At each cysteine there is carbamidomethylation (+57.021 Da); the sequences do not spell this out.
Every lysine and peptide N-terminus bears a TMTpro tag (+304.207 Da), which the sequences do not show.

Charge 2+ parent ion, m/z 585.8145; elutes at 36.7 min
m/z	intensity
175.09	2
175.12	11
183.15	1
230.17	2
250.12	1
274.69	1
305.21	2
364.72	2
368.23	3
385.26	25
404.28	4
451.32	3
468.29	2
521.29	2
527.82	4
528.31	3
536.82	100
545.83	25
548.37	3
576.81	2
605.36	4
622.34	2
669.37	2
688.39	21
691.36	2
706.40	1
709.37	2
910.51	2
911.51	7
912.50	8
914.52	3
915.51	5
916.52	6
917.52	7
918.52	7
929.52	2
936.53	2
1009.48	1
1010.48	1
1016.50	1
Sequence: VSNT[Phospho]PLR, good, 95%
Mods: phosphorylation on T4 | Chemical formula: C41[13C]7H85N12[15N]2O17P | Precursor error: +1.2 ppm | Intensity explained: 62% | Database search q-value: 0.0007 | Source protein: Paralemmin-1 (PALM, O75781) | Neutral mass: 1169.614 Da | Order not shown by the fragments: S2-N3, P5-L6
What each peak is:
| m/z | ion |
|---|---|
| 175.12 | y1 |
| 385.26 | y3 |
| 404.28 | b1 |
| 605.36 | b3 |
| 368.23 | y3-17 |
| 468.29 | y4-98 |
| 669.37 | y6-98 |
| 688.39 | b4-98 |
| 536.82 | precursor-98^2 |
| 576.81 | precursor-18^2 |
| 305.21 | tag ion |

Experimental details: Sample organism: Homo sapiens. Recorded for this sample: run type: fraction series; extract: Fe-NTA phosphopeptide enrichment; fraction: 14. Enzyme: trypsin. Fragmentation: HCD; instrument: Orbitrap Ascend.